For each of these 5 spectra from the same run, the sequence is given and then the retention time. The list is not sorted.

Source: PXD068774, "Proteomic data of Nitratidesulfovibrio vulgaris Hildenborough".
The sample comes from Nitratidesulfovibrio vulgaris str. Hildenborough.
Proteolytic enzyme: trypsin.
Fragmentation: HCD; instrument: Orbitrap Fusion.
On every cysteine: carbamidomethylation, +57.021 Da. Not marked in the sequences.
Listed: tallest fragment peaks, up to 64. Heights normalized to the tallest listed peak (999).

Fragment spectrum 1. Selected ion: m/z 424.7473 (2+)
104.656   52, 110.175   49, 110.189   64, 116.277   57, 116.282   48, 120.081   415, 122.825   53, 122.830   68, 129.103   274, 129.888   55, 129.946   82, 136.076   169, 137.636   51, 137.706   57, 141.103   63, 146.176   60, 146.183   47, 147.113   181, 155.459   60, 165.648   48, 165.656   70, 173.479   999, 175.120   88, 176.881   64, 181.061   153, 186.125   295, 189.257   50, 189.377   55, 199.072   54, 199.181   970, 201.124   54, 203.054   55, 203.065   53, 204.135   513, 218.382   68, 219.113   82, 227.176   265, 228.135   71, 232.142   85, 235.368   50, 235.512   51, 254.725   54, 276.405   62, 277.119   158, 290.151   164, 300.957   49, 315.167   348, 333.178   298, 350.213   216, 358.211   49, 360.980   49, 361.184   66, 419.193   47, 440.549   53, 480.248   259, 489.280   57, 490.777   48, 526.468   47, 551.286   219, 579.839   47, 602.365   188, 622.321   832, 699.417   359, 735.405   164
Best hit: LLAAFEGK (99%)
Interpreted peaks: 147.113: y1 | 204.135: y2 | 333.178: y3 | 480.248: y4 | 551.286: y5 | 622.321: y6 | 735.405: y7 | 227.176: b2 | 129.103: y1-H2O | 186.125: y2-H2O | 315.167: y3-H2O | 199.181: a2 | 219.113: internal AF | 277.119: internal FE | 290.151: internal AAF | 419.193: internal AAFE | 120.081: Imm-F
RT (min): 53.2

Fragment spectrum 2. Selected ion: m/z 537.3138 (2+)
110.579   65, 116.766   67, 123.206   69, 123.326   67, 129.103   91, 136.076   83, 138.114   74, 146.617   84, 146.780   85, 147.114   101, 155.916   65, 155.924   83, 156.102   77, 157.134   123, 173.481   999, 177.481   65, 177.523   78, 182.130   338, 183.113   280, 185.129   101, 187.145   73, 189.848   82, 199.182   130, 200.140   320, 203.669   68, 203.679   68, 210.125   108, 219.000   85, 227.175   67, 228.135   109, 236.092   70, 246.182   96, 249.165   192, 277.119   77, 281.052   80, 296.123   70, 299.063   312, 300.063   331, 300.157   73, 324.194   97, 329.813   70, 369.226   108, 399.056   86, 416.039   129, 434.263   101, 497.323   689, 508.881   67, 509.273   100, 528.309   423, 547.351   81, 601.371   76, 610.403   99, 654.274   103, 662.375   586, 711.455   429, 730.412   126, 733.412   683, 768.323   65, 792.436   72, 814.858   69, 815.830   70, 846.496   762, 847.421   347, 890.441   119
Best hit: QVLADITSVK (99%)
Interpreted peaks: 147.114: y1 | 246.182: y2 | 434.263: y4 | 547.351: y5 | 662.375: y6 | 733.412: y7 | 846.496: y8 | 228.135: b2 | 129.103: y1-H2O | 210.125: b2-H2O | 324.194: b3-NH3 | 509.273: b5-H2O | 200.140: a2 | 528.309: p-H2O++ | 300.157: internal LAD
RT (min): 49.5

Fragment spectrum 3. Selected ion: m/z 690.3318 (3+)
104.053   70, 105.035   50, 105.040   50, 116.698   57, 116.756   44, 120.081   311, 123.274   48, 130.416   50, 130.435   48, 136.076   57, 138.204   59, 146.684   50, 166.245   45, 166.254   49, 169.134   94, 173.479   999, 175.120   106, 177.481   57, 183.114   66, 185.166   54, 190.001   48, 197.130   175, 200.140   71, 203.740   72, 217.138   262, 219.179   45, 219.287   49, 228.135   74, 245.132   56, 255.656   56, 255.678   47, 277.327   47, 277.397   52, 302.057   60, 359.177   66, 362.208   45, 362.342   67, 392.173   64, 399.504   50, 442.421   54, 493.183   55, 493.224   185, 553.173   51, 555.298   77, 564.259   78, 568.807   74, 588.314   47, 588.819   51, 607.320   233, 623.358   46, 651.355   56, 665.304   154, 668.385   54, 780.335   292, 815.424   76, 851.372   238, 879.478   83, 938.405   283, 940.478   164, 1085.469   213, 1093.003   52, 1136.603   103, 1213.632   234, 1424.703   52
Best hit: MINPVISGTAFSADTATGCR (99%)
Interpreted peaks: 175.120: y1 | 392.173: y3 | 493.224: y4 | 564.259: y5 | 665.304: y6 | 780.335: y7 | 851.372: y8 | 938.405: y9 | 1085.469: y10 | 245.132: b2 | 359.177: b3 | 555.298: b5 | 668.385: b6 | 651.355: b6-NH3 | 217.138: a2 | 104.053: Imm-M | 120.081: Imm-F
RT (min): 73.2

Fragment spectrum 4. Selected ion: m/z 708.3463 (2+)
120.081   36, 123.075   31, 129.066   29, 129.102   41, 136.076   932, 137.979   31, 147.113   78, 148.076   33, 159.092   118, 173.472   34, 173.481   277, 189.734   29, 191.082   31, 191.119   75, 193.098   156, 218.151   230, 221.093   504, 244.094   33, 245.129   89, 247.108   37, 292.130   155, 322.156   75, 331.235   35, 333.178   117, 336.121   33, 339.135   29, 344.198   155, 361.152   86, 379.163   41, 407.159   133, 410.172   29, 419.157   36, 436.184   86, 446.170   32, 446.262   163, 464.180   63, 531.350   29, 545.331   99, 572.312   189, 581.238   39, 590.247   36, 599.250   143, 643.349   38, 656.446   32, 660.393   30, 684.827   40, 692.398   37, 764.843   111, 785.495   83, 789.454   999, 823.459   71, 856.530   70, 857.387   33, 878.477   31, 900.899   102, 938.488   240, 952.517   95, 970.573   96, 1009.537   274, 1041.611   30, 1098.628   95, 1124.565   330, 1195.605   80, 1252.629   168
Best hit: YGADGYPFVLDAK (99%)
Interpreted peaks: 147.113: y1 | 218.151: y2 | 333.178: y3 | 446.262: y4 | 545.331: y5 | 692.398: y6 | 789.454: y7 | 952.517: y8 | 1009.537: y9 | 1124.565: y10 | 1195.605: y11 | 1252.629: y12 | 221.093: b2 | 292.130: b3 | 407.159: b4 | 464.180: b5 | 129.102: y1-H2O | 446.170: b5-H2O | 193.098: a2 | 379.163: a4 | 436.184: a5 | 129.066: internal GA | 244.094: internal GAD | 245.129: internal PF | 336.121: internal DGY | 344.198: internal PFV | 572.312: internal PFVLD | 643.349: internal PFVLDA | 120.081: Imm-F | 136.076: Imm-Y
Probably co-isolated: SSGSGANAELALALR [z=2] - 656.446: y6 | 785.495: y7 | 856.530: y8 | 970.573: y9 | 1041.611: y10 | 1098.628: y11
RT (min): 72.4

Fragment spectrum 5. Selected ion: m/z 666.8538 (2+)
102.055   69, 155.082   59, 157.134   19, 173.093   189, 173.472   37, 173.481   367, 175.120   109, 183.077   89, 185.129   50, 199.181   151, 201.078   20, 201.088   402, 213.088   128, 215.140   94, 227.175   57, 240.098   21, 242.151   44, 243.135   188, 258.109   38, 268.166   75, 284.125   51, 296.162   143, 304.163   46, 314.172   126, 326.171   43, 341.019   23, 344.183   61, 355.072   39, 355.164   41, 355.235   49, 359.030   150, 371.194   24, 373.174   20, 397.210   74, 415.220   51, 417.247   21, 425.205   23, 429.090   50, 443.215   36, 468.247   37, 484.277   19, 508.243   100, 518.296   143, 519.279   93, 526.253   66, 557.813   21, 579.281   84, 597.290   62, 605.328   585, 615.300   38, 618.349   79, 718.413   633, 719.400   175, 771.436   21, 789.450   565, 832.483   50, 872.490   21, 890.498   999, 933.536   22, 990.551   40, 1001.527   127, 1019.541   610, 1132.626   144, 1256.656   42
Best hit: EALETALSTIER (99%)
Interpreted peaks: 175.120: y1 | 304.163: y2 | 417.247: y3 | 518.296: y4 | 605.328: y5 | 718.413: y6 | 789.450: y7 | 890.498: y8 | 1019.541: y9 | 1132.626: y10 | 201.088: b2 | 314.172: b3 | 443.215: b4 | 615.300: b6 | 771.436: y7-H2O | 872.490: y8-H2O | 1001.527: y9-H2O | 557.813: y10-H2O++ | 183.077: b2-H2O | 296.162: b3-H2O | 425.205: b4-H2O | 526.253: b5-H2O | 597.290: b6-H2O | 102.055: a1 | 173.093: a2 | 415.220: a4 | 157.134: internal AL-CO | 185.129: internal AL | 215.140: internal TI | 243.135: internal LE | 326.171: internal LET-H2O | 344.183: internal LET
RT (min): 68.5